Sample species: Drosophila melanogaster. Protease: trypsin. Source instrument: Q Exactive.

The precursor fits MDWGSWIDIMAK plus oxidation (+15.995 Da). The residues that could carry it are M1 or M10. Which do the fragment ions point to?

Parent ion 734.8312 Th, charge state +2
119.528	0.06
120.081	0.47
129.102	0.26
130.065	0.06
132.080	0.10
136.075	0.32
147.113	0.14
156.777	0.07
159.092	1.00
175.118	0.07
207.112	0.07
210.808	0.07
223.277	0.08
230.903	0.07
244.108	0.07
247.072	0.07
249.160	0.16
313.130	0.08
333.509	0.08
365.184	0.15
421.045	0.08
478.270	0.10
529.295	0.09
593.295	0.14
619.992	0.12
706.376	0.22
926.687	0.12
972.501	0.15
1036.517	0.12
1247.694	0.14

What is seen for y3 at 365.184, y5 at 593.295 and y6 at 706.376 fits M10 and does not fit M1. It sits on M10: MDWGSWIDIM[+15.9949]AK.

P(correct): 0.99
Peak assignments:
147.11	y1 +K
365.18	y3 +M[+15.9949]A
478.27	y4 +I
593.30	y5 +D
706.38	y6 +I
1036.52	y9 +GSW
247.07	b2 +MD
129.10	y1-H2O
529.30	y5-CH4SO
244.11	WG internal
159.09	immonium W